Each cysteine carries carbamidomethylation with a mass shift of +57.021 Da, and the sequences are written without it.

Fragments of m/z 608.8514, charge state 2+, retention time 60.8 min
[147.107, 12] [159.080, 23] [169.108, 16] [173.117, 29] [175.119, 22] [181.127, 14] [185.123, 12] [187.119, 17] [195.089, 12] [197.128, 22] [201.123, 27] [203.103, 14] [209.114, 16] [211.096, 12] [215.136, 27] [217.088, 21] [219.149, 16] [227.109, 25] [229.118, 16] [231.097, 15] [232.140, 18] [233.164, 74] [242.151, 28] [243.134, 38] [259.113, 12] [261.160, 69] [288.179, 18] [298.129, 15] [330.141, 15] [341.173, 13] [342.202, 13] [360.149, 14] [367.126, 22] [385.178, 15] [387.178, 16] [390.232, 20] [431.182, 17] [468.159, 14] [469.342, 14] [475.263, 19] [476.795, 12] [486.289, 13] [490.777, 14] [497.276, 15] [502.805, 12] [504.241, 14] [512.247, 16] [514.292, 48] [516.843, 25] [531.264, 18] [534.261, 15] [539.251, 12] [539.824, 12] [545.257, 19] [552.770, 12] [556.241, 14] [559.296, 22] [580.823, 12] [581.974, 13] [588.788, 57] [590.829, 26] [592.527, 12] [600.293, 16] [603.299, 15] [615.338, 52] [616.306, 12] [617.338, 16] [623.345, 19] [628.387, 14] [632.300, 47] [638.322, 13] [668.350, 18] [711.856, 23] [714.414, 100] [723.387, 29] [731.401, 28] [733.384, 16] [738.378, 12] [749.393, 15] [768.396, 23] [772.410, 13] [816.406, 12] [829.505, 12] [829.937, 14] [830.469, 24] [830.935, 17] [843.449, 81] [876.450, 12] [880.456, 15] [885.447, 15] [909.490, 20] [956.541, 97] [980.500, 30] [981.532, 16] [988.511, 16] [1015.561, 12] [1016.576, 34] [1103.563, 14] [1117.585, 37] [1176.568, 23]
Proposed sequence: LFIEVTPEIR [very strong]
Mods: none | Precursor mass error: +1.6 ppm | Explained intensity: 23% | Cleavages seen: 5 of 9 | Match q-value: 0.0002 | Taxon: Toxoplasma gondii
Peak identities: 175.119 -> y1; 514.292 -> y4; 714.414 -> y6; 843.449 -> y7; 956.541 -> y8; 261.160 -> b2; 497.276 -> y4-NH3; 233.164 -> a2; 342.202 -> int. IEV

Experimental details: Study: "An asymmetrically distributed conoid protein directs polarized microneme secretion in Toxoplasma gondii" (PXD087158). Sample origin: Toxoplasma gondii ME49. Experimental condition: extract: streptavidin enrichment of biotinylated proteins, in-gel tryptic digest. Digest: trypsin.